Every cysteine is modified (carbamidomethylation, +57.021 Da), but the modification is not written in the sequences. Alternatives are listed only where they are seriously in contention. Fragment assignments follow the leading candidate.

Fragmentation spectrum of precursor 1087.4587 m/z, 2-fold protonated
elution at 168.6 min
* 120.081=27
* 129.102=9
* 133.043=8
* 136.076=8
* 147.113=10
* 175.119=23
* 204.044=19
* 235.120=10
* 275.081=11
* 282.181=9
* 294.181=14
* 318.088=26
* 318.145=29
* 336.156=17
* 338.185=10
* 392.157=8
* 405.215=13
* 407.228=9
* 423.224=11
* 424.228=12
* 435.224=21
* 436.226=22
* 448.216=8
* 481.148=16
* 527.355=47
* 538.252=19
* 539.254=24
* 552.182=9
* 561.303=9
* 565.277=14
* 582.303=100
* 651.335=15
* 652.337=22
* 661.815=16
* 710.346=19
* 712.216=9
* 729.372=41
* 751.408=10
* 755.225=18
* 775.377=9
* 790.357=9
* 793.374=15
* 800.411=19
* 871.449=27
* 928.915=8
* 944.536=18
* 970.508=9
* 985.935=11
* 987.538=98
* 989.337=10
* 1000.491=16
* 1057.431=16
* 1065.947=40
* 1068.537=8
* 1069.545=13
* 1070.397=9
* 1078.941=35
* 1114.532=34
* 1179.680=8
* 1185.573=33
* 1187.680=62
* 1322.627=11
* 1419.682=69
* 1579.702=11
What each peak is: y1 +R at 175.12, y2 +Y at 338.19, y4 +PF at 582.30, y5 +F at 729.37, y6 +A at 800.41, y7 +A at 871.45, y8 +E at 1000.49, y9 +N at 1114.53, y10 +A at 1185.57, y11 +H at 1322.63, y11++ at 661.82, y12 +P at 1419.68, y12++ at 710.35, y13 +C at 1579.70, y13++ at 790.36, y15++ +YN at 928.92, y16++ +N at 985.94, b1 +[Carbamyl]-C at 204.04, b2 +N at 318.09, b3 +Y at 481.15, b5 +NC at 755.23, b7 +PH at 989.34, y4-NH3 at 565.28, parent-NH3++ at 1078.94, int(PH) at 235.12, int(NC) at 275.08, int(NYN) at 392.16, immonium F at 120.08, immonium C(cam) at 133.04, immonium Y at 136.08
Top candidate: [Carbamyl]-CNYNCPHANEAAFPFYR
Assignment confidence: 99%
Modified residues: carbamylation on the N-terminus; Mass error: +6.2 ppm; Matched intensity: 51%; Bond coverage: 15 of 16; Protein: CCN family member 1 (CCN1, O00622); Residues: 355-371; Taxon: Homo sapiens; Measured neutral mass: 2172.903 Da; Stretches of unproven order: P14-F15

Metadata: Biological source: Homo sapiens. Recorded for this sample: material: cell line; strain: KURAMOCHI. Enzyme: trypsin. Fragmentation type: HCD.